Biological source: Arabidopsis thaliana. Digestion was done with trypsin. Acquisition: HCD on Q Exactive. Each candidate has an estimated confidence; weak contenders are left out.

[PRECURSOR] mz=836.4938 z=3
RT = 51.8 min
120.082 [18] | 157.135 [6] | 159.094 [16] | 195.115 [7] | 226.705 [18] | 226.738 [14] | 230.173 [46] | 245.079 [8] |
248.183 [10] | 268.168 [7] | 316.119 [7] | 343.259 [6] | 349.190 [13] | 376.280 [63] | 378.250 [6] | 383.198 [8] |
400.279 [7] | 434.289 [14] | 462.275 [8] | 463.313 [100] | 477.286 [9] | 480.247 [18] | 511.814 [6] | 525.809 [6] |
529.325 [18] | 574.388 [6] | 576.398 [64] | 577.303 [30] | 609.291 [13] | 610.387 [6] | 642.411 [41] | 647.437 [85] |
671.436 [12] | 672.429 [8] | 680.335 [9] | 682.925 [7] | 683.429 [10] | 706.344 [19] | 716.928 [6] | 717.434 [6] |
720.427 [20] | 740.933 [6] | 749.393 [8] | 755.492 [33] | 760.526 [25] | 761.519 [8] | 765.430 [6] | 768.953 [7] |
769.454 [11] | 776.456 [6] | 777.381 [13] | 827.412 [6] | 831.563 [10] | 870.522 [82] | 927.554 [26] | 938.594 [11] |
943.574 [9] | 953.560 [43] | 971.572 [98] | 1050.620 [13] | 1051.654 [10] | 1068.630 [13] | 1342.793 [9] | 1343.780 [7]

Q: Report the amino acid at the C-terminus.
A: That is lysine (K).

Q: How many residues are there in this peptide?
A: The peptide is 20 residues long.

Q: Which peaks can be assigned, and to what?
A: 376.280 [y1 +K(tmt)] | 463.313 [y2 +S] | 576.398 [y3 +I] | 647.437 [y4 +A] | 760.526 [y5 +I] | 831.563 [y6 +A] | 1342.793 [y11] | 720.427 [y12^2 +P] | 768.953 [y13^2 +P] | 343.259 [b1 +(tmt)-L] | 400.279 [b2 +G] | 529.325 [b3 +E] | 642.411 [b4 +L] | 755.492 [b5 +L] | 870.522 [b6 +D] | 971.572 [b7 +T] | 1068.630 [b8 +P] | 943.574 [y7-17] | 953.560 [b7-18] | 1050.620 [b8-18] | 195.115 [int(PP)] | 245.079 [int(DE)] | 268.168 [int(PGL)] | 316.119 [int(DEA)] | 349.190 [int(PPPG)] | 383.198 [int(PGLD)] | 462.275 [int(PPPGL)] | 480.247 [int(PPGLD)] | 577.303 [int(PPPGLD)] | 609.291 [int(PPGLDE)] | 230.173 [whole tag] | 761.519 [y5+i] | 769.454 [y13^2+i] | 1343.780 [y11+i]

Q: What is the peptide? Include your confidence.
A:
#1 (tmt)-LGELLDTPPPGLDEAIAISK(tmt), probability 99%

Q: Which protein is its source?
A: ATPase GET3B (GET3B, A1L4Y1), residues 199 to 218 (other genes whose proteins hold it: 3).

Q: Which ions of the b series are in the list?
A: b1, b2, b3, b4, b5, b6, b7 and b8.

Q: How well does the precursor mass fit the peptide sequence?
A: That is an error of +11.8 ppm, since the calculated m/z is 836.4839.